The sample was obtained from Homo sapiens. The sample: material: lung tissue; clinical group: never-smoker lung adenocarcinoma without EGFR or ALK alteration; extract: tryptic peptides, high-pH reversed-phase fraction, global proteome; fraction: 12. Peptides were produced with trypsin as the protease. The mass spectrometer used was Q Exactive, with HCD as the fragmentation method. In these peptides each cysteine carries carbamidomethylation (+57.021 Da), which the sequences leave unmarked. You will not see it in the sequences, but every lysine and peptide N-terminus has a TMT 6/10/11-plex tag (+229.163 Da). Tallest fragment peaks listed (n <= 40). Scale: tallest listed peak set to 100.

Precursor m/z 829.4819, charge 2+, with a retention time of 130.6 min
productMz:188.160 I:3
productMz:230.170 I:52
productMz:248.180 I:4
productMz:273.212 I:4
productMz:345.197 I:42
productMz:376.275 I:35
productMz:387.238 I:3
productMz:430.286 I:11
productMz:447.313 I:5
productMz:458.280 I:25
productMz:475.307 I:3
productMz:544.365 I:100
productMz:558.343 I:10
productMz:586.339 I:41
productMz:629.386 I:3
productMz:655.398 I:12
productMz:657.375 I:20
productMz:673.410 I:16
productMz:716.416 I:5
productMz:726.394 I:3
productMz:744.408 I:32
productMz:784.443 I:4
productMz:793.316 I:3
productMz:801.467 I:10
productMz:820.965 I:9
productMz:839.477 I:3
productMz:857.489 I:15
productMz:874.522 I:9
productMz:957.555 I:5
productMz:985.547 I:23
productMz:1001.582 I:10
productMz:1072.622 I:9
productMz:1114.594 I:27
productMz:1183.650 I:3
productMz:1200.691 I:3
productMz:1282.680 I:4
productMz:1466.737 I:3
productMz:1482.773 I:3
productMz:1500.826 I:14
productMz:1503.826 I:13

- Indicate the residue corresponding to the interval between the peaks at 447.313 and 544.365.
  The step is 97.052; proline (P) has residue mass 97.053 and matches it.

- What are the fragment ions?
  y1 +K 376.275; y2 +A 447.313; y3 +P 544.365; y4 +E 673.410; y5 +Q 801.467; y7 +SL 1001.582; y8 +A 1072.622; b1 +D 345.197; b2 +L 458.280; b3 +Q 586.339; b4 +A 657.375; b5 +S 744.408; b6 +L 857.489; b7 +Q 985.547; b8 +E 1114.594; b10 +PA 1282.680; y4-H2O 655.398; y5-NH3 784.443; y9-NH3 1183.650; b5-H2O 726.394; b6-H2O 839.477; a2 430.286; a3 558.343; a5 716.416; a7 957.555; precursor-NH3 2+ 820.965; tag ion 230.170

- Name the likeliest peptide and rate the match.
  DLQASLQEPAK
Conf.: 99%
Alternative assignments: nothing close

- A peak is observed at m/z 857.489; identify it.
  The peak at m/z 857.489 is the ion b6, which here means the first 6 residues (DLQASL), charge 1+.

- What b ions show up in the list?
  b1, b2, b3, b4, b5, b6, b7, b8 and b10.